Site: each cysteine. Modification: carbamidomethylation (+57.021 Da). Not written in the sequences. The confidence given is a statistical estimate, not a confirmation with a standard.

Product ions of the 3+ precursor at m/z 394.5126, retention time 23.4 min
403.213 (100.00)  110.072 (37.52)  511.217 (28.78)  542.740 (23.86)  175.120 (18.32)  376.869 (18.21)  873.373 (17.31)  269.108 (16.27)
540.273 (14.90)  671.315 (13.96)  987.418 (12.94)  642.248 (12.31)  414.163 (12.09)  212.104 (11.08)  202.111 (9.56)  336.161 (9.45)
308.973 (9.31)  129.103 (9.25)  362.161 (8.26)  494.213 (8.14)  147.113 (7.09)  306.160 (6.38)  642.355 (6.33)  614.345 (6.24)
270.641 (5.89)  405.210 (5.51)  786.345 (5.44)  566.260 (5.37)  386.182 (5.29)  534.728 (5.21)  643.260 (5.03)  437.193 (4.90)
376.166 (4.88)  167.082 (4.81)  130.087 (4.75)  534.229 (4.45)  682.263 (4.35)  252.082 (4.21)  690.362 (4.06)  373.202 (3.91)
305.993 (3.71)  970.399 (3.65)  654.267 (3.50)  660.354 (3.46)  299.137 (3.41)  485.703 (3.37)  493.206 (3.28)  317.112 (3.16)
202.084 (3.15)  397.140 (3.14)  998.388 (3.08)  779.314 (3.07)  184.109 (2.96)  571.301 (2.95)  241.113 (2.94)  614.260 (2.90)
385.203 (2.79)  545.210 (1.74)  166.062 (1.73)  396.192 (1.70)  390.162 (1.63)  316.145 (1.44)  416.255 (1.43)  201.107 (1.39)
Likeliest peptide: PPNSDMHPMR, 99%
PTMs: none
Theoretical neutral mass: 1180.5117 Da
Mass error: +3.6 ppm
Share of listed intensity explained: 74%
Bonds covered: 9 of 9
Source protein: Serine/threonine-protein kinase 26 (STK26, Q9P289)
Location: 217-226
Observed mass: 1180.516 Da
Identified fragments:
  110.072 immonium H
  175.120 y1
  184.109 internal PN-CO
  202.084 internal NS
  202.111 y3^2
  212.104 internal PN
  241.113 internal MH-CO
  269.108 internal MH
  270.641 y4^2
  299.137 internal PNS
  306.160 y2
  317.112 internal NSD
  336.161 y5^2
  362.161 y9^3
  385.203 y3-H2O
  390.162 b7^2
  396.192 b4
  403.213 y3
  414.163 internal PNSD
  437.193 y7^2
  485.703 y8-NH3^2
  493.206 b5-H2O
  494.213 y8^2
  511.217 b5
  534.229 y9-NH3^2
  534.728 y9-NH3^2 M+1
  540.273 y4
  542.740 y9^2
  671.315 y5
  682.263 internal PNSDMH
  779.314 b7
  786.345 y6
  873.373 y7
  970.399 y8-NH3
  987.418 y8

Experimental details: The material is from Homo sapiens. Fragmentation method: HCD.